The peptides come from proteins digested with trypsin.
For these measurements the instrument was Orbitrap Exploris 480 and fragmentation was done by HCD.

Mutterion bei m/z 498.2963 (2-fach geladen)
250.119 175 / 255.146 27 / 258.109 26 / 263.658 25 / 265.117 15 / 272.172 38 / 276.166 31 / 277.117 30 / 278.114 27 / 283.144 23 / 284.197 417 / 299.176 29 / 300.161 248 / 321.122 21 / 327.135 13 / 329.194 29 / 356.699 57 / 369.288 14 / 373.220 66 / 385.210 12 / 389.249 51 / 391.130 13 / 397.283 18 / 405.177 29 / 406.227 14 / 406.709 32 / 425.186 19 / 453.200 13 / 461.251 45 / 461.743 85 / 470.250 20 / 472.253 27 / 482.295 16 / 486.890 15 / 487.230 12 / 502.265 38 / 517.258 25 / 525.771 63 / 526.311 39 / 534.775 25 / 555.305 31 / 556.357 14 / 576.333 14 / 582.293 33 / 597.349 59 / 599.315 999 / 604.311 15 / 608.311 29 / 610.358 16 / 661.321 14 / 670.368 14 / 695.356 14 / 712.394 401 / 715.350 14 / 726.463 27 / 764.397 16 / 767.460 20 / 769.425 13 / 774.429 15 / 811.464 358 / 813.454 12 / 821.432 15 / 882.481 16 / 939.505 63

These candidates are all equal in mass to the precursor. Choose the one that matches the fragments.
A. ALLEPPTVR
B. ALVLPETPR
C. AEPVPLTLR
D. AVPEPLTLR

Candidate B: ALVLPETPR. Number of matched b and y ions: 1 for A, 10 for B, 1 for C and 1 for D.

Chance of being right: 0.99
Peak labels: 255.146 y2-NH3 | 272.172 y2 | 284.197 b3 | 300.161 y5^2 | 356.699 y6^2 | 369.288 a4 | 373.220 y3 | 397.283 b4 | 502.265 y4 | 582.293 y5-NH3 | 599.315 y5 | 712.394 y6 | 811.464 y7
Another precursor seems to contribute: NYFEQVDAHLTR/3 at m/z 498.24, with 276.166 y2 | 278.114 b2 | 389.249 y3 | 425.186 b3 | 526.311 y4 | 597.349 y5 | 939.505 y8